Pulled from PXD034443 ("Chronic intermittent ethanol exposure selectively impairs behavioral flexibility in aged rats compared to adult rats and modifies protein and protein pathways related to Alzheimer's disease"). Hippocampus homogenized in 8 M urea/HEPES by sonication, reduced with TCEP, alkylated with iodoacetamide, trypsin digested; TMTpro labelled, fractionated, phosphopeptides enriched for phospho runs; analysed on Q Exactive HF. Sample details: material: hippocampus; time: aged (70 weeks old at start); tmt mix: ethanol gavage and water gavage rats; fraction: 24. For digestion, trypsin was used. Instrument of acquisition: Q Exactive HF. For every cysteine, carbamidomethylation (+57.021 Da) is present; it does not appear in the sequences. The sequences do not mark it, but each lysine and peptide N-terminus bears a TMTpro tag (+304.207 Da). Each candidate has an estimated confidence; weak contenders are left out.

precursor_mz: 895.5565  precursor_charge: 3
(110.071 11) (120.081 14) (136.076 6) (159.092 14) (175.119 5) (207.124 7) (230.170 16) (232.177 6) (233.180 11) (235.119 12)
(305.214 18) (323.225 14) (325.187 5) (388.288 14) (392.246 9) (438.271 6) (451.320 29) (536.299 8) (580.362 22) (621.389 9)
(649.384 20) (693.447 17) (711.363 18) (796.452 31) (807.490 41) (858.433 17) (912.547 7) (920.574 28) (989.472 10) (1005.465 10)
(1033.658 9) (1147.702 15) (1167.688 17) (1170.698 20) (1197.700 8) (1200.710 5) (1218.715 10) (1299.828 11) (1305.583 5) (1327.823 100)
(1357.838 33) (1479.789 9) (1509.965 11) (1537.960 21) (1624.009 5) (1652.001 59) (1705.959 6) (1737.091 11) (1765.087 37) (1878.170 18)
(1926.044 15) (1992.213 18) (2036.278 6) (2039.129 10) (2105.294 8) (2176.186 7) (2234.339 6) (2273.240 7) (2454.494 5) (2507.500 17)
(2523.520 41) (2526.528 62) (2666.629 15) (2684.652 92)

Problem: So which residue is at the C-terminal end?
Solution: Lysine (K).

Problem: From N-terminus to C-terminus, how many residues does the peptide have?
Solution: It contains 16 residues.

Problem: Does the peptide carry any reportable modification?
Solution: No, none to report.

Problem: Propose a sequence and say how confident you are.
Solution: SSGIFVKPINIINLEK, probability 99%

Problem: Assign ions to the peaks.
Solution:
ion	m/z
imm(F)	120.081
cleaved tag	305.214
internal PIN	325.187
b1	392.246
internal PINI	438.271
y1	451.320
b3	536.299
y2	580.362
a4	621.389
b4	649.384
y3	693.447
b5	796.452
y4	807.490
y5	920.574
y6	1033.658
y7	1147.702
a7	1299.828
b7	1327.823
y9	1357.838
a9	1509.965
b9	1537.960
a10	1624.009
b10	1652.001
a11	1737.091
b11	1765.087
b12	1878.170
b13	1992.213
y12	2036.278
b14	2105.294
b15	2234.339
precursor	2684.652

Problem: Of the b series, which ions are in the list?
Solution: b1, b3, b4, b5, b7, b9, b10, b11, b12, b13, b14 and b15.